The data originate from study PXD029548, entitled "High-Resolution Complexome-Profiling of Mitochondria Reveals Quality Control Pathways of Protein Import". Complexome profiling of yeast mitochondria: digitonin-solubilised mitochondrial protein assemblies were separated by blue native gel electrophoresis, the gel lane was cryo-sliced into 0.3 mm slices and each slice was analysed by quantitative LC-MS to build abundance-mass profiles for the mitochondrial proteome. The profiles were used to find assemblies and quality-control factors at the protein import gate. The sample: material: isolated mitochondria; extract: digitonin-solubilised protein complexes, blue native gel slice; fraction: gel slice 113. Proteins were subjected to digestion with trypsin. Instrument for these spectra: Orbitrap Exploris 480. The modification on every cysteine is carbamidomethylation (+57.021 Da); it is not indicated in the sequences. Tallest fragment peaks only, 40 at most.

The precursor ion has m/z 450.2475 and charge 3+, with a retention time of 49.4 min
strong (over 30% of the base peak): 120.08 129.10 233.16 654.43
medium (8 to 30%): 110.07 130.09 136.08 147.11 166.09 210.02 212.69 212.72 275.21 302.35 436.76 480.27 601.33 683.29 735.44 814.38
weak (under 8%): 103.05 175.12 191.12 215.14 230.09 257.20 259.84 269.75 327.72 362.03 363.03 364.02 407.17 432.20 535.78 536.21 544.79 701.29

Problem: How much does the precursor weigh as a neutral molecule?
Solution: 1347.721 Da, where the mass equals 3 times (m/z − 1.00728).

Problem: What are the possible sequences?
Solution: FIESHAEFIKK
Estimated probability: 99%

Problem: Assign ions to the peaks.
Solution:
| m/z | ion |
|---|---|
| 120.08 | imm F |
| 129.10 | y(1)-H2O+ |
| 233.16 | a(2)+ |
| 130.09 | y(1)-NH3+ |
| 147.11 | y(1)+ |
| 814.38 | b(7)+ |
| 275.21 | y(2)+ |
| 735.44 | y(6)+ |
| 110.07 | imm H |
| 480.27 | y(8)++ |
| 436.76 | y(7)++ |
| 601.33 | y(10)++ |
| 544.79 | y(9)++ |
| 535.78 | y(9)-H2O++ |
| 257.20 | y(2)-H2O+ |

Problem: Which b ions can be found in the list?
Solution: b7.

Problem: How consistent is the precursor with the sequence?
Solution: Theoretical m/z = 450.2468, thus error = +1.5 ppm.